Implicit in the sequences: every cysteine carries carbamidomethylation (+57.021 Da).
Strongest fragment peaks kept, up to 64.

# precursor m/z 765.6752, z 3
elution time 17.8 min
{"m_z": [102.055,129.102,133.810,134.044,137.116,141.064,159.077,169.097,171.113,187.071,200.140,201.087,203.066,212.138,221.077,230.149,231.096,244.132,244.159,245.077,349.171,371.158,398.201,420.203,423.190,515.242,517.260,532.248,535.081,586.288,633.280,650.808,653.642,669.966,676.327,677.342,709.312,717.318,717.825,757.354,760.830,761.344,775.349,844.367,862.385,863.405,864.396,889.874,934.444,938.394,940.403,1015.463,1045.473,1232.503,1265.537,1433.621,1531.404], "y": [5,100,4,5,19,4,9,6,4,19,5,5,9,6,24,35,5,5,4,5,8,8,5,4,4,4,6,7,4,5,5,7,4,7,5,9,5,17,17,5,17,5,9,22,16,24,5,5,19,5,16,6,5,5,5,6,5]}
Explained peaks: 230.149 TK internal; 221.077 y2; 863.405 y8; 844.367 b8-H2O; 187.071 b2; 934.444 y9; 717.825 y14^2+i; 717.318 y14^2; 760.830 y15^2; 862.385 b8; 940.403 y18^2; 775.349 b7; 203.066 y2-H2O; 677.342 y6; 159.077 a2; 349.171 y3; 532.248 y10^2; 669.966 y19^3; 169.097 PA internal; 1433.621 y14; 212.138 TK-H2O internal; 517.260 b5; 102.055 E immonium; 134.044 y1; 889.874 y17^2; 398.201 b4-H2O; 1265.537 y12; 231.096 ET internal; 633.280 y12^2; 938.394 b18^2; 245.077 DE internal; 1045.473 y10-H2O; 200.140 AK internal; 201.087 EA internal; 420.203 y4
Best hit: GETKTEESPASDEAGEKEAKSD
Confidence: 99%
Other possibilities: none close
Formula: C91H147N25O44 | Monoisotopic mass: 2294.0034 Da | Source protein: Non-histone chromosomal protein HMG-14 (HMGN1, P05114) | Residues: 79-100 | Residues whose order the peaks leave open: G1-E2, P9-A10, S11-D12, G15-E16, K17-E18

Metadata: The sample was taken from Homo sapiens. Sample details: strain: MCF-7; material: cell lysate; method: SILAC, Q Exactive; silac pair: MCF-7 vs MCF-7 control. Peptide fragmentation: HCD.